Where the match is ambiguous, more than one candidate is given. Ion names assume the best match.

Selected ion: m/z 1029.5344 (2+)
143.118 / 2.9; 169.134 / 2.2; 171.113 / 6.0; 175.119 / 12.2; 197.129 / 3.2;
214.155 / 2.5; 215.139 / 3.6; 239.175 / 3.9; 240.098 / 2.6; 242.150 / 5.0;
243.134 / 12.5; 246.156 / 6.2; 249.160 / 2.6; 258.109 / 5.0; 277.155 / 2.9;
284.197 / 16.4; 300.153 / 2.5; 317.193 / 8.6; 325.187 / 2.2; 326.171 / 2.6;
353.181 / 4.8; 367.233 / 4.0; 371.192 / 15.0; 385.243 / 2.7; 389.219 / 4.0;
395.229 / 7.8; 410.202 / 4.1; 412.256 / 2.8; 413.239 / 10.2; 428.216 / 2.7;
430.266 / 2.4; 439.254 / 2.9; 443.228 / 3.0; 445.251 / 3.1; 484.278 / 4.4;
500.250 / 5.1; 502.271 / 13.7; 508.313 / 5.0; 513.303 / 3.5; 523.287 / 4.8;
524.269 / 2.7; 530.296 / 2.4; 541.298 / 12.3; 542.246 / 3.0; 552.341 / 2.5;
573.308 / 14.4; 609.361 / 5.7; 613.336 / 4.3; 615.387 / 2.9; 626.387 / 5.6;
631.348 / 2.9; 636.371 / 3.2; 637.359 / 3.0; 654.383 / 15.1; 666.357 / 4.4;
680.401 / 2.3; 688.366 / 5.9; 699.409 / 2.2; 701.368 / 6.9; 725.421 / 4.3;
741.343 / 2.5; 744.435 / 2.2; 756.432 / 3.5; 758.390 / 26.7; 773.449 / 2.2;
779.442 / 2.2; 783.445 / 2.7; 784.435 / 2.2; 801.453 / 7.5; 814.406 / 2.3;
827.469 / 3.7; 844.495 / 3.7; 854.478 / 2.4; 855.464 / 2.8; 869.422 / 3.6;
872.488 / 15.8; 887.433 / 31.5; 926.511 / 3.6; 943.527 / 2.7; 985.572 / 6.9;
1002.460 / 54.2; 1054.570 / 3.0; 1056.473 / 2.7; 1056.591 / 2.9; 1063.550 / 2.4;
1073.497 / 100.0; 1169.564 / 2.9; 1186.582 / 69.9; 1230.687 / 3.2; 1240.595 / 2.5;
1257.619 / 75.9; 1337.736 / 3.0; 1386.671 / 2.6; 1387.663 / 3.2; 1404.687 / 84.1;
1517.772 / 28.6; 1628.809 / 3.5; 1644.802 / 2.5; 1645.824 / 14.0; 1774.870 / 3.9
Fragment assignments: [(175.119, "y1"), (246.156, "y2"), (317.193, "y3"), (445.251, "y4"), (502.271, "y5"), (573.308, "y6"), (701.368, "y7"), (758.390, "y8"), (887.433, "y9"), (1002.460, "y10"), (1073.497, "y11"), (1186.582, "y12"), (1257.619, "y13"), (1404.687, "y14"), (1517.772, "y15"), (1645.824, "y16"), (1774.870, "y17"), (171.113, "b2"), (284.197, "b3"), (413.239, "b4"), (541.298, "b5"), (654.383, "b6"), (801.453, "b7"), (872.488, "b8"), (985.572, "b9"), (869.422, "y9-H2O"), (1056.473, "y11-NH3"), (1169.564, "y12-NH3"), (1240.595, "y13-NH3"), (1386.671, "y14-H2O"), (1387.663, "y14-NH3"), (1628.809, "y16-NH3"), (814.406, "y16-H2O(2+)"), (395.229, "b4-H2O"), (523.287, "b5-H2O"), (524.269, "b5-NH3"), (636.371, "b6-H2O"), (637.359, "b6-NH3"), (783.445, "b7-H2O"), (854.478, "b8-H2O"), (855.464, "b8-NH3"), (143.118, "a2"), (385.243, "a4"), (513.303, "a5"), (626.387, "a6"), (844.495, "a8"), (214.155, "internal QL-CO"), (215.139, "internal LE-CO"), (240.098, "internal EQ-H2O"), (242.150, "internal QL"), (243.134, "internal LE"), (258.109, "internal EQ"), (300.153, "internal LAD"), (353.181, "internal LEQ-H2O"), (371.192, "internal LEQ"), (389.219, "internal QLF"), (484.278, "internal LLEQ")]
Potential peptides:
  GLLEQLFALADEGQAGQAAR - 99%
PTMs: none | Theoretical neutral mass: 2057.0542 Da | Backbone bonds with an ion: 18 of 19 | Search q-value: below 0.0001 | Species: Cupriavidus necator | Measured neutral mass: 2057.054 Da | Residues the ladder does not order: G1-L2

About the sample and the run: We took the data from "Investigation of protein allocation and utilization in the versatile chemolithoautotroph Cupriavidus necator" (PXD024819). Sampled organism(s): Cupriavidus necator H16. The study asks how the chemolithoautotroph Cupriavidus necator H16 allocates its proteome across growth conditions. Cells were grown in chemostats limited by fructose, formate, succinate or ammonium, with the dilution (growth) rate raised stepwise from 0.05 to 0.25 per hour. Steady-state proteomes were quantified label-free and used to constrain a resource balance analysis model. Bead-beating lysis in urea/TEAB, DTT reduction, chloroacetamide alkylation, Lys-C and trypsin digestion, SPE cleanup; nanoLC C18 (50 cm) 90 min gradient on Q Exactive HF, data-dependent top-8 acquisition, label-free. Sample conditions: strain: H16 (DSM 428); genome: GCA_000009285.2; material: whole cells; setting: chemostat steady state; medium: minimal medium, ammonium limitation (fructose carbon source); dilution rate: 0.20 per hour. For digestion, trypsin was used. MS2 spectra: HCD, acquired on Q Exactive HF.